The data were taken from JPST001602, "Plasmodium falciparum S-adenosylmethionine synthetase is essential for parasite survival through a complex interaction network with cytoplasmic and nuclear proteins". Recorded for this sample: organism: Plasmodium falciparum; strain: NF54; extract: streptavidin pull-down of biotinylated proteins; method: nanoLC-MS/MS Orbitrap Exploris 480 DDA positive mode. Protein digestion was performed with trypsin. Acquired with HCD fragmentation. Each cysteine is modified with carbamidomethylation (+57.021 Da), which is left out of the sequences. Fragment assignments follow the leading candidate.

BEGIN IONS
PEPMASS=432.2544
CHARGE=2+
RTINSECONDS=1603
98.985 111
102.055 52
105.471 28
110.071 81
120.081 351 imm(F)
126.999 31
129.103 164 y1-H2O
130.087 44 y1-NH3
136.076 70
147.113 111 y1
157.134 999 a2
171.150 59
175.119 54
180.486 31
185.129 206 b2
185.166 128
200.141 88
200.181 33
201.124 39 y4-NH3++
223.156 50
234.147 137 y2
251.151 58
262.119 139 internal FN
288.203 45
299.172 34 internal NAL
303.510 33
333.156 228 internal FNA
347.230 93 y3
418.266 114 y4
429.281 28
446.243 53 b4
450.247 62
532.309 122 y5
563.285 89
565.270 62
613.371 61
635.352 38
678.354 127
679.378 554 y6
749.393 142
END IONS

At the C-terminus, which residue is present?
Lysine (K).

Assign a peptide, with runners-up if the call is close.
AIFNALSK - firm

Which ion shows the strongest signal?
The ion a2 gives the peak at m/z 157.134; it corresponds to the first 2 residues (AI), charge 1+, minus CO.

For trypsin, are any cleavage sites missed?
Count: 0.

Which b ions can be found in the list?
b2 and b4.

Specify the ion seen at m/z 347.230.
The ion y3 gives the peak at m/z 347.230; it corresponds to the last 3 residues (LSK), charge 1+.